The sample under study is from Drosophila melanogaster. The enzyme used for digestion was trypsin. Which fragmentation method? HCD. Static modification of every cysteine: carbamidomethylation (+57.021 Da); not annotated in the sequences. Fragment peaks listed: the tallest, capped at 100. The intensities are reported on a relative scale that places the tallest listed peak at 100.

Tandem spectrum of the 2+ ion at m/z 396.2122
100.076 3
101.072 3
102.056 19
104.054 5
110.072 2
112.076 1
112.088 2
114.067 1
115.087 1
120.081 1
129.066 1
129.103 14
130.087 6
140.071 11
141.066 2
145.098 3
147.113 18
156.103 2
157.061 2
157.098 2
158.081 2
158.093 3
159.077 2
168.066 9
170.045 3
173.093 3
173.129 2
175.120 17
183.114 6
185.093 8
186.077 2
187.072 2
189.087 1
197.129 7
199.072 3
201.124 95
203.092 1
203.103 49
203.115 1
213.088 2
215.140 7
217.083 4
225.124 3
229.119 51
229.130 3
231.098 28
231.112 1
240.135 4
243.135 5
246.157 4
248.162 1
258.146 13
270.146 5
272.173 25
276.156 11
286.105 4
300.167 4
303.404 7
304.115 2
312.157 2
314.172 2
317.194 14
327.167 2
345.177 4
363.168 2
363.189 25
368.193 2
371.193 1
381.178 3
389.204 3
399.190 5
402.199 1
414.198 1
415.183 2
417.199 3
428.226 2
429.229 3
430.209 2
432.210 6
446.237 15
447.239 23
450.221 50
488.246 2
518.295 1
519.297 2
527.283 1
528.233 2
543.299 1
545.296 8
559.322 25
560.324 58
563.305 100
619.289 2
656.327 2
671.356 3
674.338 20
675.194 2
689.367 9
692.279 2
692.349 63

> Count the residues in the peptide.
Number of residues: 7.

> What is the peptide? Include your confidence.
1. VEISSEK (confident, 99%)

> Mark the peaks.
102.056 = Imm-E | 129.103 = y1-H2O+ | 130.087 = y1-NH3+ | 147.113 = y1+ | 189.087 = internal-SE-CO | 199.072 = internal-SE-H2O | 201.124 = a2+ | 215.140 = internal-EI-CO | 217.083 = internal-SE | 225.124 = internal-EI-H2O | 229.119 = b2+ | 243.135 = internal-EI | 258.146 = y2-H2O+ | 276.156 = y2+ | 286.105 = internal-SSE-H2O | 304.115 = internal-SSE | 345.177 = y3-H2O+ | 363.189 = y3+ | 417.199 = internal-EISS | 432.210 = y4-H2O+ | 450.221 = y4+ | 545.296 = y5-H2O+ | 563.305 = y5+ | 674.338 = y6-H2O+ | 692.349 = y6+

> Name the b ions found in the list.
b2.

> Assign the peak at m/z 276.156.
That's y2+ at m/z 276.156, in other words the last 2 residues (EK), charge 1+.

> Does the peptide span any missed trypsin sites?
There are none.

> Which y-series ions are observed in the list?
y1, y2, y3, y4, y5 and y6.